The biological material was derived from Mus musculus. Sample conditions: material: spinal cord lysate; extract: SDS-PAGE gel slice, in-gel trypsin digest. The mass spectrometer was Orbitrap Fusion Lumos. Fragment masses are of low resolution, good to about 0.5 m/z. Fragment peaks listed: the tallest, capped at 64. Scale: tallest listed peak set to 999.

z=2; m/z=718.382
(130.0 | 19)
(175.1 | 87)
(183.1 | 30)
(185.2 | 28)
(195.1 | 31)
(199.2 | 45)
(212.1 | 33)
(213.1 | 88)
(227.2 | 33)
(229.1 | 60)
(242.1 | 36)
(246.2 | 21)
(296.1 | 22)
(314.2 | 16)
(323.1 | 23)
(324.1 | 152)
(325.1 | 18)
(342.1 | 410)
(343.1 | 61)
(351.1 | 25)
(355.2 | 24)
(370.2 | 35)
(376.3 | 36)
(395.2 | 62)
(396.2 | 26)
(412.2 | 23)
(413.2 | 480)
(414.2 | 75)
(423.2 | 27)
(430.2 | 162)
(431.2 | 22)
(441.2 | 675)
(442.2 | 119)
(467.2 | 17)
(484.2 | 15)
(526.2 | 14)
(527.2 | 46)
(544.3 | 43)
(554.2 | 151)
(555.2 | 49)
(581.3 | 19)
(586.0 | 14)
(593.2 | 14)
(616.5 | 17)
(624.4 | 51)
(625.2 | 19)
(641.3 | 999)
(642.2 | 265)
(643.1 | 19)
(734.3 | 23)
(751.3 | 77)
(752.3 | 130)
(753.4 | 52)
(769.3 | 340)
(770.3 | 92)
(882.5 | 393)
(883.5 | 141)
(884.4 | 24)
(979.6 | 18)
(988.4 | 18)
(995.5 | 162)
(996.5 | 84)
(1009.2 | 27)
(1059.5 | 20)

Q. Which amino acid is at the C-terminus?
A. R, that is, arginine.

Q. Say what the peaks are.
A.
mz,ion
175.1,y1 +R
246.2,y2 +A
430.2,y4 +PS
544.3,y5 +N
641.3,y6 +P
769.3,y7 +Q
882.5,y8 +L
995.5,y9 +L
213.1,b2 +(-17.03)-QT
342.1,b3 +E
441.2,b4 +V
554.2,b5 +L
229.1,y2-NH3
412.2,y4-H2O
527.2,y5-NH3
624.4,y6-NH3
751.3,y7-H2O
752.3,y7-NH3
195.1,b2-H2O
324.1,b3-H2O
423.2,b4-H2O
185.2,a2
413.2,a4 or y4-NH3
431.2,y4 M+1
442.2,b4 M+1
555.2,b5 M+1
625.2,y6-NH3 M+1
642.2,y6 M+1
753.4,y7-NH3 M+1
770.3,y7 M+1
883.5,y8 M+1
996.5,y9 M+1

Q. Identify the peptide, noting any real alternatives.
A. (-17.03)-QTEVLLQPNPSAR, probability 0.99

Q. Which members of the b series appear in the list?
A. b2, b3, b4 and b5.

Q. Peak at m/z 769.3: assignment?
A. It is y7 at m/z 769.3: the last 7 residues (QPNPSAR), charge 1+.

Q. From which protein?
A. Endophilin-B2 (Sh3glb2, Q8R3V5), residues 59 to 71.

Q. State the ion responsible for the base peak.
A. Ion: y6. m/z: 641.3. Corresponds to the last 6 residues (PNPSAR), charge 1+.